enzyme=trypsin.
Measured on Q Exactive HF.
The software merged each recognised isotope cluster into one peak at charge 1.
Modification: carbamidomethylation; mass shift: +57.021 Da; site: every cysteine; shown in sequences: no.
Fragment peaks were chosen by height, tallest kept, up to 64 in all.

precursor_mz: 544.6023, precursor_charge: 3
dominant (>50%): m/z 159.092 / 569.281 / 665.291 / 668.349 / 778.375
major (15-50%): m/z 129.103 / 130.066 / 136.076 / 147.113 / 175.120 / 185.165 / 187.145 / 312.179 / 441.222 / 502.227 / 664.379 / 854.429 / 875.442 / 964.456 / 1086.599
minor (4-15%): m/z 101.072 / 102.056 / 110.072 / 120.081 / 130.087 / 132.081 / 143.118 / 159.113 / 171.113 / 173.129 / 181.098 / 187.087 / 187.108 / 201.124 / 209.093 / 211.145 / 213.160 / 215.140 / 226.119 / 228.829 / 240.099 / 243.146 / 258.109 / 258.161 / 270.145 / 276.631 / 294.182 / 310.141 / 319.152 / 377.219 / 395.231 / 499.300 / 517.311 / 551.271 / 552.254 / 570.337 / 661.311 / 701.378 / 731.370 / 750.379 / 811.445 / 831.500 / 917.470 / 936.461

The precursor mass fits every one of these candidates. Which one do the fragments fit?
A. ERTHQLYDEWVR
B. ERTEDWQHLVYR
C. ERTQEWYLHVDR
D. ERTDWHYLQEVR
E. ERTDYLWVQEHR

Candidate E: ERTDYLWVQEHR. The matched b and y ions number 1 for A, 1 for B, 1 for C, 2 for D and 10 for E.

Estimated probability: 99%
Ion assignments: 175.120 [y1]; 312.179 [y2]; 441.222 [y3]; 569.281 [y4]; 668.349 [y5]; 854.429 [y6]; 502.227 [b4]; 665.291 [b5]; 778.375 [b6]; 964.456 [b7]; 551.271 [y4-H2O]; 552.254 [y4-NH3]; 276.631 [y4-NH3^2]; 102.056 [a1]; 750.379 [a6]; 936.461 [a7]; 240.099 [int QE-H2O]; 258.109 [int QE]; 101.072 [imm. Q]; 110.072 [imm. H]; 136.076 [imm. Y]; 159.092 [imm. W]